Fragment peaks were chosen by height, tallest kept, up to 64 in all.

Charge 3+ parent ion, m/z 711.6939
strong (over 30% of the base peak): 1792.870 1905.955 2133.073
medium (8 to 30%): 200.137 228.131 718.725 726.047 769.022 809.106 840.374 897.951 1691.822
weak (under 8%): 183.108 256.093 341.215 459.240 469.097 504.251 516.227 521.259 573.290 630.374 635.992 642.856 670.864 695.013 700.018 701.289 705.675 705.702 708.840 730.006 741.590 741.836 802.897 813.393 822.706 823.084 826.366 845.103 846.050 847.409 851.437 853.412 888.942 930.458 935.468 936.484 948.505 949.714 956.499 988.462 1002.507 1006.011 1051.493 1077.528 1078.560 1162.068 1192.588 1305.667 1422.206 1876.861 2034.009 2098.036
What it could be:
1. NILTSNNALDEVYLNFHR	0.99
Mods: none
Elemental formula: C94H145N27O30
Calculated monoisotopic mass: 2132.0651 Da
Precursor error: -2.4 ppm
Backbone bonds with an ion: 10 of 17
Fragment annotation:
* 459.240 = y3
* 573.290 = y4
* 948.505 = y7
* 1077.528 = y8
* 1192.588 = y9
* 1305.667 = y10
* 802.897 = y13++
* 1691.822 = y14
* 1792.870 = y15
* 1905.955 = y16
* 635.992 = y16+++
* 228.131 = b2
* 341.215 = b3
* 200.137 = a2
* 705.702 = parent-H2O+++
* 2133.073 = parent

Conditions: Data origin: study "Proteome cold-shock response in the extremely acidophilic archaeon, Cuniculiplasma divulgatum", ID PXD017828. The sample comes from Cuniculiplasma divulgatum. The peptides result from digestion with trypsin.